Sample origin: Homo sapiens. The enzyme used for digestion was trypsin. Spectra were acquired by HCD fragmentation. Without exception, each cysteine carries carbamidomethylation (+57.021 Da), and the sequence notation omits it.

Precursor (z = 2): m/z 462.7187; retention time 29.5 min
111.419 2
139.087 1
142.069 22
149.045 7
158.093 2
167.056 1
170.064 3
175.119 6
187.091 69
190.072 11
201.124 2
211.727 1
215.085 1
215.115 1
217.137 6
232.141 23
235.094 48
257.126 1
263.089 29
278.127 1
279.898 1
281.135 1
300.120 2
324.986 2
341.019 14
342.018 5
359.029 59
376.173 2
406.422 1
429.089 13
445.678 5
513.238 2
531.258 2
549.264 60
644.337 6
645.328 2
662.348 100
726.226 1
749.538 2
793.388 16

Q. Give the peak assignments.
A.
y1-NH3: 158.093
y1: 175.119
int(LS): 201.124
y2-NH3: 215.115
y2: 232.141
a2: 235.094
b2: 263.089
b3: 376.173
y5-H2O: 531.258
y5: 549.264
y6-H2O: 644.337
y6-NH3: 645.328
y6: 662.348
y7: 793.388

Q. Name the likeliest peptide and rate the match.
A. MMLSTEGR - 0.99

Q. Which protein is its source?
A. Heterogeneous nuclear ribonucleoprotein H2 (HNRNPH2, P55795), residues 1 to 8.

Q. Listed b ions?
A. b2 and b3.

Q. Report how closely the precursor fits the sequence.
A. The mass error is +2.6 ppm, as the calculated m/z is 462.7175.